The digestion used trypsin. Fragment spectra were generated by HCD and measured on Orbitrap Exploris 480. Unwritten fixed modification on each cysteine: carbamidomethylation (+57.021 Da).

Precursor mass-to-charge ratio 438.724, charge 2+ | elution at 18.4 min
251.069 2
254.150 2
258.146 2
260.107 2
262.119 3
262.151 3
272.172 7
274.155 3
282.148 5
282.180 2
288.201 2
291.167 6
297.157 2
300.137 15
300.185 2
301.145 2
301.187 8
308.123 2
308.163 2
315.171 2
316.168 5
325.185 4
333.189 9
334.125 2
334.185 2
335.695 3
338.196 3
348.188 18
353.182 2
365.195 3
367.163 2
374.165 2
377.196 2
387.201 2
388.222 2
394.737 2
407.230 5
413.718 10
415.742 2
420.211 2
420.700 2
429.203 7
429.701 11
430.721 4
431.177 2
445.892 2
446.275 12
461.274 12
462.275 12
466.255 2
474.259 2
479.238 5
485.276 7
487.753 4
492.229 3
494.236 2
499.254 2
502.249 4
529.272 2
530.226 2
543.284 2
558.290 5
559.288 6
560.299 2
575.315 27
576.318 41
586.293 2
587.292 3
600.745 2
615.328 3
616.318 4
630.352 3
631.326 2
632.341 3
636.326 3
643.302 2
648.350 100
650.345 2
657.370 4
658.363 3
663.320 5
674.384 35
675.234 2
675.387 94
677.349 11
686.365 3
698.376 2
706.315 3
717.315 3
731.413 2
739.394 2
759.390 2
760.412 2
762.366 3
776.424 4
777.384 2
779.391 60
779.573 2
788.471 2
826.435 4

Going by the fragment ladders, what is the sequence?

The precursor, m/z 438.724 with charge state 2+, has neutral mass 875.433 Da.

y series | from C-terminus | start H2O + H+ (19.018):
y2 262.151: +243.133 = a gap that may be D + K, or R + S (this step gives no order)
y3 333.189: +71.038 = A
y4 446.275: +113.086 = L/I
y6 648.350: +202.075 = a gap that may be A + M, or D + S (this step gives no order)
y7 779.391: +131.041 = M
From the final y ion to the full peptide (MH+): 97.05 = P

b series | from N-terminus | start H+ (1.007):
b(n) 300.137: +299.130 = unidentified residues
b(n) 431.177: +131.040 = M

Across the two ladders, b 300.137 to the complement of y 648.350: 71.04 = A

Sequence with mass gaps: PMAMLA[gap 243.133]. L stands for leucine or isoleucine, which have the same mass.

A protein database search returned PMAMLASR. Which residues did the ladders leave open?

243.133 = SR (calculated 243.133)
The whole peptide comes to 875.436 Da, against 875.433 measured.

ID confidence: high, 99%
What each peak is: y2 at 262.151, b3 at 300.137, y6-NH3 2+ at 316.168, y3 at 333.189, int MAM at 334.125, b4 at 431.177, y4 at 446.275, y6-NH3 at 631.326, y6 at 648.350, y7-NH3 at 762.366, y7 at 779.391